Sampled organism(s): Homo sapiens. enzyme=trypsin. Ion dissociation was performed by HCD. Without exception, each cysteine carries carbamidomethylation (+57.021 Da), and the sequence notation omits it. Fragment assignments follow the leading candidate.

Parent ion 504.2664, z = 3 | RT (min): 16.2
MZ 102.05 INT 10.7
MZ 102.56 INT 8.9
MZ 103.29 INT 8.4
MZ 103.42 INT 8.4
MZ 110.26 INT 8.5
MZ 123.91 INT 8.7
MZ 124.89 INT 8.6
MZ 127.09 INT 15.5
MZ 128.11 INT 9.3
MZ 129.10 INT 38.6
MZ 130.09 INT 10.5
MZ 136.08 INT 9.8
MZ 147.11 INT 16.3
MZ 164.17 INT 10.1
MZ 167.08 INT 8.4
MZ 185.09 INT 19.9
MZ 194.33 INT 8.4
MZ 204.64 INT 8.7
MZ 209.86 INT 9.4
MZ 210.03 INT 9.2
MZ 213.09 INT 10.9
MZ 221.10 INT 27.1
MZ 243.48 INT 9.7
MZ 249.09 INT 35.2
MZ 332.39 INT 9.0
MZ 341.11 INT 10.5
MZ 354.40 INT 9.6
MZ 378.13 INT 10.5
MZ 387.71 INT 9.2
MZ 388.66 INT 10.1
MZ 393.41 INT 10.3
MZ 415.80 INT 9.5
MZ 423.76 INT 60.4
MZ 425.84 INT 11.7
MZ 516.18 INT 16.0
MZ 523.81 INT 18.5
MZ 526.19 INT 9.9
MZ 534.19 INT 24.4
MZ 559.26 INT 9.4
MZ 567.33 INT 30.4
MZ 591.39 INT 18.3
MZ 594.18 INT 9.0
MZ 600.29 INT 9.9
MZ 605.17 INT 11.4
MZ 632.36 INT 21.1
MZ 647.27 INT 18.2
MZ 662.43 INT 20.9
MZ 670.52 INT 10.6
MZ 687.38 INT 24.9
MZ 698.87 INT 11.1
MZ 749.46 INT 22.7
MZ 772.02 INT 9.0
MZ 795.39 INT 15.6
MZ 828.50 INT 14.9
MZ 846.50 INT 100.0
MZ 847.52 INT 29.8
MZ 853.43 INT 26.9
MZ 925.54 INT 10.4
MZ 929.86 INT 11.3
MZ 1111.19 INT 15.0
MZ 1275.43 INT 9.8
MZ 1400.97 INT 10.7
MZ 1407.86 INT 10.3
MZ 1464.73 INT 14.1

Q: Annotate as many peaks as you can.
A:
* 147.11 = y1
* 662.43 = y6
* 749.46 = y7
* 846.50 = y8
* 423.76 = y8^2
* 523.81 = y10^2
* 567.33 = y11^2
* 249.09 = b2
* 378.13 = b3
* 129.10 = y1-H2O
* 130.09 = y1-NH3
* 828.50 = y8-H2O
* 185.09 = b2-CH4SO
* 534.19 = b5-H2O
* 647.27 = b6-H2O
* 559.26 = b11-H2O^2
* 221.10 = a2
* 102.05 = imm E

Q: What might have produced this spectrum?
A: M[+15.9949]TESSLPSASKTKK (secure, 99%)

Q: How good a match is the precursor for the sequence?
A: Compared with the calculated m/z (504.2642), the error amounts to +4.3 ppm.

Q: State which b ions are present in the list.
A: b2 and b3.